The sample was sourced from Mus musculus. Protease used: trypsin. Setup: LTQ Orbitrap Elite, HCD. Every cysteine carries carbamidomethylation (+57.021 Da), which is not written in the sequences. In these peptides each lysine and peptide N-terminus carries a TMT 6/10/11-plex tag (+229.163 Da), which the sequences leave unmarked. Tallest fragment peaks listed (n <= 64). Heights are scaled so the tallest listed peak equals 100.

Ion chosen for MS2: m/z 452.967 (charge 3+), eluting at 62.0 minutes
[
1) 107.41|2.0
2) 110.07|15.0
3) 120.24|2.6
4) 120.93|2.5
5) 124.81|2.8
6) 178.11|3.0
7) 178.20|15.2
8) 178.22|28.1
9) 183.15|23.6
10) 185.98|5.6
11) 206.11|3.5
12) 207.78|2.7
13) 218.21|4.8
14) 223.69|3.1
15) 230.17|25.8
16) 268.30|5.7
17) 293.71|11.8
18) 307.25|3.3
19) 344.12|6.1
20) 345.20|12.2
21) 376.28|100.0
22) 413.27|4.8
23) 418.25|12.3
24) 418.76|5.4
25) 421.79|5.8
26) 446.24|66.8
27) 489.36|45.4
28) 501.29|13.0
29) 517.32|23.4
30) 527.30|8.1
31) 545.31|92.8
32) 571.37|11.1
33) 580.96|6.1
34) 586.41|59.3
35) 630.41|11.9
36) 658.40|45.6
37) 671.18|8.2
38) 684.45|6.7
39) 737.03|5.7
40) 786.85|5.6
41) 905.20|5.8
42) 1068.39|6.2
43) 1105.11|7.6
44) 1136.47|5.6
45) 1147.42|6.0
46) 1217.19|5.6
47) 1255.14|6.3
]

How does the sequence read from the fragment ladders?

The uncharged mass of the precursor at m/z 452.967 (3+) is 1355.879 Da.

y ions, from the C-terminus, starting at water plus a proton (19.018):
y1 376.28: +357.26 = K(+229.16)
y2 489.36: +113.08 = L/I
y3 586.41: +97.05 = P
Subtracting the last y ion from MH+: 770.48 = an unresolved gap

Stepping through the b ions from the N-terminus, beginning from a proton (1.007):
b1 345.20: +344.19 = D with the terminal +229.16
b2 446.24: +101.04 = T
b3 545.31: +99.07 = V
b4 658.40: +113.09 = L/I

Between the cleavages of b 658.40 and y 586.41, by the precursor mass: 113.08 = L/I

The assignment is DTVILPIK, and calculation gives its mass as 1355.879 Da. Telling L from I takes more than these masses.

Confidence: 99%
Peak assignments:
y1	376.28
b3	545.31
b2	446.24
y3	586.41
b4	658.40
y2	489.36
tag ion	230.17
a3	517.32
a2	418.25
b1	345.20
a4	630.41
y3++	293.71
b3-H2O	527.30